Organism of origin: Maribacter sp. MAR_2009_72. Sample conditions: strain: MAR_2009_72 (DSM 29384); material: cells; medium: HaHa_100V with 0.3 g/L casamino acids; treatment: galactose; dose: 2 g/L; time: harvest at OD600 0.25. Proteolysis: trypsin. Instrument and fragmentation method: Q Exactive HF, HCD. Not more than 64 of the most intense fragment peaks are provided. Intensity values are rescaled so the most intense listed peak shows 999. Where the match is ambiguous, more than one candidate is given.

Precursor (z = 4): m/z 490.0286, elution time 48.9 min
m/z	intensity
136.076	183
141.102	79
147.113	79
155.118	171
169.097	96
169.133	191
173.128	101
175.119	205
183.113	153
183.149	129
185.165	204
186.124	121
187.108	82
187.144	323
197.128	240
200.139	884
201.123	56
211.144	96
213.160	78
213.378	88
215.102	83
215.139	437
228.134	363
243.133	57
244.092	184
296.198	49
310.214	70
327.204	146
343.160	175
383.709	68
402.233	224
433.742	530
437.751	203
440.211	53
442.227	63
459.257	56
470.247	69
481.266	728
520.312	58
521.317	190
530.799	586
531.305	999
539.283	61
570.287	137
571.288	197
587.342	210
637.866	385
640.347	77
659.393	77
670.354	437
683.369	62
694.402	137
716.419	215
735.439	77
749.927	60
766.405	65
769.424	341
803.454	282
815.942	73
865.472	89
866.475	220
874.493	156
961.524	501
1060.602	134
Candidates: {"NIVDQITLVSASGKPMKR": 0.99}
Modifications: none
Elemental formula: C84H149N25O26S
Calculated monoisotopic mass: 1956.0826 Da
Bond coverage: 14 of 17
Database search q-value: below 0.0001
Protein: Isoleucine--tRNA ligase (ileS, A0ABY0UZ54)
Location: 580-597
Precursor neutral mass: 1956.085 Da
Order taken from the database: N1-I2, P15-K17
Ions assigned: y(4) at 531.305 | a(2) at 200.139 | y(9)++ at 481.266 | y(10)++ at 530.799 | y(9) at 961.524 | internal IT at 215.139 | y(12)++ at 637.866 | b(2) at 228.134 | internal IT-CO at 187.144 | y(7) at 803.454 | internal IT-H2O at 197.128 | y(7)++ at 402.233 | y(6) at 716.419 | y(11)++ at 587.342 | y(1) at 175.119 | internal IV-CO at 185.165 | y(8)++ at 437.751 | internal DQ at 244.092 | internal VDQ at 343.160 | y(8) at 874.493 | b(3) at 327.204 | b(5) at 570.287 | y(13)++ at 694.402 | y(10) at 1060.602 | internal GK at 186.124 | internal VS-H2O at 169.097 | y(16)++ at 865.472 | internal VD at 215.102 | internal VS at 187.108 | internal IV at 213.160 | y(5) at 659.393 | y(15)++ at 815.942 | b(7)-H2O at 766.405 | b(4) at 442.227 | b(6) at 683.369 | y(14)-NH3++ at 749.927